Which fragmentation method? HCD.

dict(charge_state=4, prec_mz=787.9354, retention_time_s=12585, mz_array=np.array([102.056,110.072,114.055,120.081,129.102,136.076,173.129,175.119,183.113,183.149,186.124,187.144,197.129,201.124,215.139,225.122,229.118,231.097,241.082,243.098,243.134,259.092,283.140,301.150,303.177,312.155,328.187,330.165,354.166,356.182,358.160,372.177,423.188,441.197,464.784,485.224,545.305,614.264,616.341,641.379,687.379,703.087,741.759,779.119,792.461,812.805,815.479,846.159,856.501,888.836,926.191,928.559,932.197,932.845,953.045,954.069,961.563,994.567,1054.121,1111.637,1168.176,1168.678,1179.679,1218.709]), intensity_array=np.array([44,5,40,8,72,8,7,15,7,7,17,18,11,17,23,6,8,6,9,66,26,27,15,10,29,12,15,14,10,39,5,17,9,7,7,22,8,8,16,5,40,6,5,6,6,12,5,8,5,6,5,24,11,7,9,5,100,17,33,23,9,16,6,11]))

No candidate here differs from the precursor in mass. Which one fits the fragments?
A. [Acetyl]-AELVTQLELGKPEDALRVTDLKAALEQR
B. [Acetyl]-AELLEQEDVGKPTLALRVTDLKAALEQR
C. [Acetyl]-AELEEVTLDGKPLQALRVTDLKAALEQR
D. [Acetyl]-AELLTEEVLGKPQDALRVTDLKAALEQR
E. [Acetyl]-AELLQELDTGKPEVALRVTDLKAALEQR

(C)
Totals of matched b and y ions: 13 for A, 12 for B, 25 for C, 13 for D and 12 for E.

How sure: near certain
Peak assignments:
m/z 102.06: immonium E
m/z 114.06: b1
m/z 173.13: internal VT-CO
m/z 175.12: y1
m/z 183.11: internal VT-H2O
m/z 186.12: internal GK
m/z 187.14: internal TL-CO
m/z 197.13: internal TL-H2O
m/z 201.12: internal VT
m/z 215.14: internal TL
m/z 225.12: internal EL-H2O
m/z 229.12: internal EV
m/z 231.10: internal EE-CO
m/z 241.08: internal EE-H2O
m/z 243.10: b2
m/z 243.13: internal EL
m/z 259.09: internal EE
m/z 301.15: internal DGK
m/z 303.18: y2
m/z 312.16: internal EVT-H2O
m/z 328.19: a3
m/z 330.17: internal EVT
m/z 354.17: internal ELE-H2O
m/z 356.18: b3
m/z 358.16: internal EEV
m/z 372.18: internal ELE
m/z 464.78: y8^2
m/z 485.22: b4
m/z 545.31: y4
m/z 614.26: b5
m/z 616.34: y5
m/z 641.38: y17^3
m/z 687.38: y6
m/z 703.09: y19^3
m/z 779.12: y21^3
m/z 792.46: y14^2
m/z 812.81: y22^3
m/z 815.48: y7
m/z 856.50: y15^2
m/z 888.84: y24^3
m/z 928.56: y8
m/z 953.05: y17-NH3^2
m/z 961.56: y17^2
m/z 1054.12: y19^2
m/z 1111.64: y20^2
m/z 1168.18: y21^2
m/z 1168.68: y21^2 M+1
m/z 1218.71: y22^2